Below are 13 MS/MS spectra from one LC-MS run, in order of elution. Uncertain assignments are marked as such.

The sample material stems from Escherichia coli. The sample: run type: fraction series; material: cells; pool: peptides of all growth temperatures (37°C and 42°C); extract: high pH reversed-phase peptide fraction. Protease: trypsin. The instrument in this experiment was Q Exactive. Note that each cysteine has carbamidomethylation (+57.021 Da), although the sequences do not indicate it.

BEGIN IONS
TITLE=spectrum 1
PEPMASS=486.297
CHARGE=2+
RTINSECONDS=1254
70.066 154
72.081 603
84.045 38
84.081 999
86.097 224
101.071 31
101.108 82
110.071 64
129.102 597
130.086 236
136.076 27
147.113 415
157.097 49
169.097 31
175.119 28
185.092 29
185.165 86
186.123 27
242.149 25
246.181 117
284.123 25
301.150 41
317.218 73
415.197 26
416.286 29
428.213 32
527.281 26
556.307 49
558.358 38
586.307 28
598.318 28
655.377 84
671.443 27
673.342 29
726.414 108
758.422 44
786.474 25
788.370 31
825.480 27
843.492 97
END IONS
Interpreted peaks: 84.081 [immonium K-NH3], 72.081 [immonium V], 129.102 [y1-H2O], 147.113 [y1], 130.086 [y1-NH3], 86.097 [immonium L/I], 246.181 [y2], 726.414 [b8], 843.492 [y9], 655.377 [b7], 101.108 [a1], 317.218 [y3], 556.307 [b6], 301.150 [b3], 558.358 [y6], 169.097 [b2-NH3], 416.286 [y4], 825.480 [b9], 671.443 [y7], 186.123 [b2], 284.123 [b3-NH3], 786.474 [y8], 242.149 [int AAV]
Proposed peptides:
#1 KGDLAAVAVK: 99%

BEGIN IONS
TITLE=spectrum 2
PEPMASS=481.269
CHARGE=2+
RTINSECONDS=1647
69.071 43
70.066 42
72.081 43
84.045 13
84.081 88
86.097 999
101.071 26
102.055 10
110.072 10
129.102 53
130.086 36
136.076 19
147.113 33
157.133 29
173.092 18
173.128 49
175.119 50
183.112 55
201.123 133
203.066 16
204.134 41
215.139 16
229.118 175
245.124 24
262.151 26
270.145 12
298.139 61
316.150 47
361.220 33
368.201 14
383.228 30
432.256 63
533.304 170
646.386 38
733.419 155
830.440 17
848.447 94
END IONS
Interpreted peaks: 86.097 [immonium L/I], 229.118 [b2], 533.304 [y5], 733.419 [y7], 201.123 [a2], 848.447 [y8], 432.256 [y4], 298.139 [b3-H2O], 175.119 [y1], 316.150 [b3], 72.081 [immonium V], 646.386 [y6], 361.220 [y3], 262.151 [y2], 245.124 [y2-NH3], 173.092 [int TA], 830.440 [y8-H2O], 215.139 [int LT], 203.066 [int DS]
Proposed peptides:
#1 IDSLTAVSR: 99%

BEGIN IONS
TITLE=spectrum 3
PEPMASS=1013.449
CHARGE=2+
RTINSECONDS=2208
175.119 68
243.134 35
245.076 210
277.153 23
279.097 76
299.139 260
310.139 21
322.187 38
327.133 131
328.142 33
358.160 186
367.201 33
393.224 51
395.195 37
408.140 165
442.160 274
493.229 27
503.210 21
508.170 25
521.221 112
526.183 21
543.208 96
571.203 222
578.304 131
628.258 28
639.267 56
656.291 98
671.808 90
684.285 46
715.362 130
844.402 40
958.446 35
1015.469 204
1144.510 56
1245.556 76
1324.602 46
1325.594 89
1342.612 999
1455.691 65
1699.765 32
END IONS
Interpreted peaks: 1342.612 [y12], 442.160 [b3], 299.139 [a2], 571.203 [b4], 245.076 [int DE], 1015.469 [y9], 358.160 [int DEL], 408.140 [int YDE], 327.133 [b2], 578.304 [y5], 715.362 [y6], 521.221 [int YDEL], 656.291 [a5], 543.208 [a4], 671.808 [y12++], 1325.594 [y12-NH3], 279.097 [int YD], 1245.556 [y11], 175.119 [y1], 1455.691 [y13], 1144.510 [y10], 393.224 [y3], 1324.602 [y12-H2O], 684.285 [b5], 844.402 [y7], 322.187 [y2], 243.134 [int EL], 958.446 [y8], 1699.765 [y15], 628.258 [int PTEGNE]
Proposed peptides:
#1 YYDELPTEGNEHGQAFR: 99%

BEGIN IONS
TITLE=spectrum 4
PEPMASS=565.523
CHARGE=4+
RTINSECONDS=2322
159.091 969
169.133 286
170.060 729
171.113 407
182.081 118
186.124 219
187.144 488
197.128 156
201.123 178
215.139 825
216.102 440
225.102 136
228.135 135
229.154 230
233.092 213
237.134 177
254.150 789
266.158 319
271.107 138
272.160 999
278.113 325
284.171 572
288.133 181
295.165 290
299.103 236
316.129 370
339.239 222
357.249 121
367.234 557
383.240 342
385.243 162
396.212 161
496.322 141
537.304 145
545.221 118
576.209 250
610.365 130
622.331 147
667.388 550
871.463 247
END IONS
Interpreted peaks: 159.091 [immonium W], 284.171 [y2], 667.388 [y6], 316.129 [b2], 383.240 [y3], 266.158 [y2-H2O], 576.209 [b4-NH3], 288.133 [a2], 496.322 [y4], 610.365 [y5]
Proposed peptides:
#1 WEYNVQEGKEDDVGNIVHK: 90%

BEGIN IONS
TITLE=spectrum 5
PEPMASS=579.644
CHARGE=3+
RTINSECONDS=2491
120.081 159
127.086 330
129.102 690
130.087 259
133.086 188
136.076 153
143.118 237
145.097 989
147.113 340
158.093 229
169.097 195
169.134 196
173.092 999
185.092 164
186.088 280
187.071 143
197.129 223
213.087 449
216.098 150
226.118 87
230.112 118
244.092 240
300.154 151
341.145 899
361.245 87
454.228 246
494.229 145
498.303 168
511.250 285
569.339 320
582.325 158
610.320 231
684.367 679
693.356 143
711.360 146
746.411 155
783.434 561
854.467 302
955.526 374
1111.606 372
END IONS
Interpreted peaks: 173.092 [b2], 145.097 [a2], 341.145 [int PDQ], 129.102 [y1-H2O], 684.367 [y6], 783.434 [y7], 213.087 [int PD], 955.526 [y9], 1111.606 [y11], 147.113 [y1], 569.339 [y5], 854.467 [y8], 511.250 [int PDQLG], 130.087 [y1-NH3], 454.228 [int PDQL], 244.092 [int DQ], 610.320 [int PDQLGV], 498.303 [y4], 185.092 [int PD-CO], 216.098 [int DQ-CO], 187.071 [int DA], 361.245 [y3]
Proposed peptides:
#1 ATPDQLGVTAVDAHTLK: 99%

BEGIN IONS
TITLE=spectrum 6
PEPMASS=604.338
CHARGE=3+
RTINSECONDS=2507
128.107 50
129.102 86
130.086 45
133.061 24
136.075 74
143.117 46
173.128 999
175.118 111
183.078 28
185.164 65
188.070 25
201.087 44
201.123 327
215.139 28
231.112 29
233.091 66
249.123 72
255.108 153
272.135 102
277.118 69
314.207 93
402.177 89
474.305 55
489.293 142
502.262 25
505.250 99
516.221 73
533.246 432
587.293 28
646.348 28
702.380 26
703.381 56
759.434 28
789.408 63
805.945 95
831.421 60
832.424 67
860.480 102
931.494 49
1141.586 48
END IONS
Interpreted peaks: 173.128 [a2], 201.123 [b2], 175.118 [y1], 805.945 [y15++], 314.207 [b3], 789.408 [y7], 474.305 [y4], 1141.586 [y11]
Proposed peptides:
#1 SILVTRPSPAGEELVSR: 90%

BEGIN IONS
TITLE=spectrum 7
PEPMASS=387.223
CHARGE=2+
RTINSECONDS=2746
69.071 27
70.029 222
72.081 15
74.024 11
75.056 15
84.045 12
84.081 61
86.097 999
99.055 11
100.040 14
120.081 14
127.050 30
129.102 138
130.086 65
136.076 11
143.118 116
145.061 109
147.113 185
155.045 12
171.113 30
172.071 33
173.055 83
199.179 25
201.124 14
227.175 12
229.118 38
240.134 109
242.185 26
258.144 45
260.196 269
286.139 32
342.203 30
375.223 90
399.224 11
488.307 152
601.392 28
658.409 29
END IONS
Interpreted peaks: 86.097 [immonium L/I], 147.113 [y1], 488.307 [y4], 129.102 [y1-H2O], 143.118 [a2], 375.223 [y3], 130.086 [y1-NH3], 84.081 [immonium K-NH3], 258.144 [a3], 229.118 [int DL], 286.139 [b3], 342.203 [int LEV], 171.113 [b2], 72.081 [immonium V], 201.124 [int DL-CO], 84.045 [immonium E-H2O], 399.224 [b4]
Proposed peptides:
#1 VADLEVK: 95%

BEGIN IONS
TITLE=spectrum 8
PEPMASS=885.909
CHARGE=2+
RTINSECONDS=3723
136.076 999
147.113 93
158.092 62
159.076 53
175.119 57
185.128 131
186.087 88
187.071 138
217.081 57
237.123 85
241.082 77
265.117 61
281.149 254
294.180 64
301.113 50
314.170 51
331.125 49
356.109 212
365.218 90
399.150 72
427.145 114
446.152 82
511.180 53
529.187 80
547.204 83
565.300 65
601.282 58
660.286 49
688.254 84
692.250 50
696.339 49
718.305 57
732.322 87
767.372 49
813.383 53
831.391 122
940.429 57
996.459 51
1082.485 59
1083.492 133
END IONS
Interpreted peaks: 136.076 [immonium Y], 281.149 [y2], 187.071 [int GE], 185.128 [b2], 831.391 [b8], 732.322 [b7], 237.123 [int TY-CO], 265.117 [int TY], 601.282 [b6], 940.429 [y9], 217.081 [int DT], 159.076 [int TG], 813.383 [b8-H2O], 314.170 [b3], 331.125 [int GSGE]
Proposed peptides:
#1 LAETGEMVIGSGEDTYV: 90%

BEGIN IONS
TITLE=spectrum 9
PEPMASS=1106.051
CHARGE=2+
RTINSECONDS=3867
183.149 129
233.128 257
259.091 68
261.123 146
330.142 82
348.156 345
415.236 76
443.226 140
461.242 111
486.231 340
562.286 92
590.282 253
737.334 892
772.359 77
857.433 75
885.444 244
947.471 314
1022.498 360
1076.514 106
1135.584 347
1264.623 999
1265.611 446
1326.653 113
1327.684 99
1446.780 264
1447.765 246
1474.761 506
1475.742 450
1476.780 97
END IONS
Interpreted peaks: 1264.623 [b11], 737.334 [y6], 1474.761 [b13], 1022.498 [b9], 1135.584 [b10], 348.156 [int PYS], 486.231 [b4], 947.471 [y8], 233.128 [int PY-CO], 590.282 [int PYSLE], 885.444 [b8], 261.123 [int PY], 1326.653 [y11], 461.242 [int LPYS], 1076.514 [y9], 330.142 [int PYS-H2O], 772.359 [b7], 259.091 [y2-H2O]
Proposed peptides:
#1 VRDDANTLHIEPLPYSLEE: 90%

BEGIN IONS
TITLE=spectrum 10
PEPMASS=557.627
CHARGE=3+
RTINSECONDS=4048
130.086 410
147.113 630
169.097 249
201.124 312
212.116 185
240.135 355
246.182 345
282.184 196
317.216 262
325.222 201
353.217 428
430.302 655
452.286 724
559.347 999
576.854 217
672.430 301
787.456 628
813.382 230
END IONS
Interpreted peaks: 559.347 [y5], 452.286 [b5], 430.302 [y4], 147.113 [y1], 787.456 [y7], 353.217 [b4], 130.086 [y1-NH3], 240.135 [b3], 246.182 [y2], 672.430 [y6], 317.216 [y3], 169.097 [b2], 813.382 [b8], 325.222 [a4]
Proposed peptides:
#1 APAIVMDDADLELAVK: 99%

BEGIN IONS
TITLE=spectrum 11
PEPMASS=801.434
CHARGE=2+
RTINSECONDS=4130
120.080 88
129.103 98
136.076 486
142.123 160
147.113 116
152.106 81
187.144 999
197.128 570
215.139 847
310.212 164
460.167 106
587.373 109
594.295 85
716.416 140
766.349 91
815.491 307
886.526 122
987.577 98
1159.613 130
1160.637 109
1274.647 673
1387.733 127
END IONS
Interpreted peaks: 187.144 [a2], 215.139 [b2], 1274.647 [y12], 197.128 [b2-H2O], 310.212 [b3-H2O], 1387.733 [y13], 147.113 [y1], 129.103 [y1-H2O]
Proposed peptides:
#1 ITIGLNLPSGEM[Oxidation]GRK: 60%

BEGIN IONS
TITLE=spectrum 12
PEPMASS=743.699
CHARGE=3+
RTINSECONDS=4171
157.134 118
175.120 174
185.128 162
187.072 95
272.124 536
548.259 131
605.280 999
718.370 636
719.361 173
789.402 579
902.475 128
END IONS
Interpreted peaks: 605.280 [y5], 718.370 [y6], 789.402 [y7], 272.124 [b3], 175.120 [y1], 185.128 [int LA], 548.259 [y4], 157.134 [int LA-CO], 187.072 [int AD]
Proposed peptides:
#1 GDVLADGPSTDLGELALGQNMR: 90%

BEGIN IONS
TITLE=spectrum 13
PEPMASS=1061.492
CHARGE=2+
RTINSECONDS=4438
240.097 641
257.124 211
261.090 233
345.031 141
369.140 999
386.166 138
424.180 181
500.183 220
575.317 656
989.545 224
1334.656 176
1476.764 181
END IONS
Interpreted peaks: 369.140 [b3-NH3], 575.317 [y4], 240.097 [b2-NH3], 261.090 [int EM], 989.545 [y8], 500.183 [b4-NH3], 257.124 [b2], 1334.656 [y11], 386.166 [b3]
Proposed peptides:
#1 QQEMEAADTEPFAVWLEK: 90%